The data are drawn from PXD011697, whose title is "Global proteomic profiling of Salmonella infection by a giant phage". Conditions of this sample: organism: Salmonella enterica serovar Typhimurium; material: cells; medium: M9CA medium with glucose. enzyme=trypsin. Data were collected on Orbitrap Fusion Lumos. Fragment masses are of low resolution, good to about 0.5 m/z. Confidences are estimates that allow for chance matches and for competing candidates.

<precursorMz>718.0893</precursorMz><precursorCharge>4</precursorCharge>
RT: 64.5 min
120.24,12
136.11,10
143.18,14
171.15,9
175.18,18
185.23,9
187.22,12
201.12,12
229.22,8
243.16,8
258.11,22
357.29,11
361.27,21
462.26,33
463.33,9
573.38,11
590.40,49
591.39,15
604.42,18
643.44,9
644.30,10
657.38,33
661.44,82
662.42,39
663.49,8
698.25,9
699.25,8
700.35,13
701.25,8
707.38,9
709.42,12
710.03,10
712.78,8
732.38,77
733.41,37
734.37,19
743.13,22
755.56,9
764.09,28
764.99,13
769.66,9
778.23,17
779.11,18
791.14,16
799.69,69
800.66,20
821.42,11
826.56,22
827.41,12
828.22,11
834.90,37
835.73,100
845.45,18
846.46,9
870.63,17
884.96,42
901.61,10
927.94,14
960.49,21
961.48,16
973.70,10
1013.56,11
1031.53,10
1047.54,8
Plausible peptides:
  LAQM(ox)QQLSHQDDDAAVAADLAAQTGER, 99%
PTMs: oxidation on M4
Molecular formula: C116H189N37O46S
Theoretical neutral mass: 2868.3308 Da
Precursor error: -0.9 ppm
Explained intensity: 44%
Precursor neutral mass: 2868.328 Da
Fragment ions:
661.44	y6
732.38	y7
799.69	b14++
590.40	y5
662.42	y6 isotope
733.41	y7 isotope
834.90	b15++
462.26	y4
764.09	b13++
361.27	y3
960.49	y9
175.18	y1
845.45	y8
1031.53	y10
644.30	y6-NH3
185.23	b2
463.33	y4 isotope
846.46	y8 isotope